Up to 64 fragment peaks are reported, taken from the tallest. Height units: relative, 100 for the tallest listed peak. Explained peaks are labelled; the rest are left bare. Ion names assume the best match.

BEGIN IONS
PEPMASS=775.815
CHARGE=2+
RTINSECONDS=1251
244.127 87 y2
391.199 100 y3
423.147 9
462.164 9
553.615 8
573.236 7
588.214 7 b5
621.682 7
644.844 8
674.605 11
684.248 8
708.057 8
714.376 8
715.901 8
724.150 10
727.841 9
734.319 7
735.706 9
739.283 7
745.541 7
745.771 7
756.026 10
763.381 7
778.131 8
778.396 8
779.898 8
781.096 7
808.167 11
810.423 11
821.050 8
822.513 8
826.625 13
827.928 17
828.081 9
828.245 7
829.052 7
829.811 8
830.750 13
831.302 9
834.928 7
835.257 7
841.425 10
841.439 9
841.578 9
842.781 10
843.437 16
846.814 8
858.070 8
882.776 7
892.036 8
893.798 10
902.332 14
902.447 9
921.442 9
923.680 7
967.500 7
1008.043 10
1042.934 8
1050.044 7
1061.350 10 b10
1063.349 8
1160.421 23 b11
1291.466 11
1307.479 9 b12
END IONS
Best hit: EEAEEGDEDGVFPQ (90%)
Mods: none | Calculated mass: 1549.6056 Da | Explained intensity: 31% | Bond coverage: 4 of 13 | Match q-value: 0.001 | Protein: Tetratricopeptide repeat protein 36 (Ttc36, Q8VBW8) | Protein positions: 29-42 | Species: Mus musculus | Neutral mass: 1549.615 Da | Order taken from the database: E1-E5, G6-G10, P13-Q14

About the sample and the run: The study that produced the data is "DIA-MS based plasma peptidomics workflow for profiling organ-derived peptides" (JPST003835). The sample material stems from Mus musculus. Sample conditions: material: kidney; extract: endogenous peptide extract. The peptides went into the measurement without being digested by a protease. Which instrument? timsTOF HT.